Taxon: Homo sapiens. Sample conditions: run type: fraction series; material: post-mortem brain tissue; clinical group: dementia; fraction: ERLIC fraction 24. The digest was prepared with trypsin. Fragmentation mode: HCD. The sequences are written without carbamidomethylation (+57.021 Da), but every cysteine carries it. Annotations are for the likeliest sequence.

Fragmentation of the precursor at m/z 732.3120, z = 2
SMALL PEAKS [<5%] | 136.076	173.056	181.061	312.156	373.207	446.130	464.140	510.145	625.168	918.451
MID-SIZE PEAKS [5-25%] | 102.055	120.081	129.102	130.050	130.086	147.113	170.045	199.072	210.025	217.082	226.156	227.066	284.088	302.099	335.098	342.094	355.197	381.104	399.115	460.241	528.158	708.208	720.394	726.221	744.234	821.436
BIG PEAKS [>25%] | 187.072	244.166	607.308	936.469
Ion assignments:
* 102.06 = E immonium
* 120.08 = F immonium
* 129.10 = y1-H2O
* 130.09 = y1-NH3
* 147.11 = y1
* 173.06 = internal-DG
* 187.07 = internal-GE
* 199.07 = a2
* 217.08 = internal-DT
* 226.16 = y2-H2O
* 227.07 = b2
* 244.17 = y2
* 284.09 = internal-DGE-H2O
* 302.10 = internal-DGE
* 342.09 = b3
* 355.20 = y3-H2O
* 373.21 = y3
* 381.10 = b4-H2O
* 399.12 = b4
* 460.24 = y4
* 510.15 = b5-H2O
* 528.16 = b5
* 607.31 = y5
* 625.17 = b6-H2O
* 720.39 = y6
* 726.22 = b7-H2O
* 744.23 = b7
* 821.44 = y7
* 918.45 = y8-H2O
* 936.47 = y8
What it could be: {"(pyro)-QDDGEDTLFSEPK": "99%"}
PTMs: cyclisation to pyroglutamate on the N-terminus | Formula: C62H90N14O27 | Bonds covered: 11 of 12 | Protein match: Uncharacterized protein C1orf198 (C1orf198, Q9H425) | Protein positions: 294-306 | Neutral mass: 1462.609 Da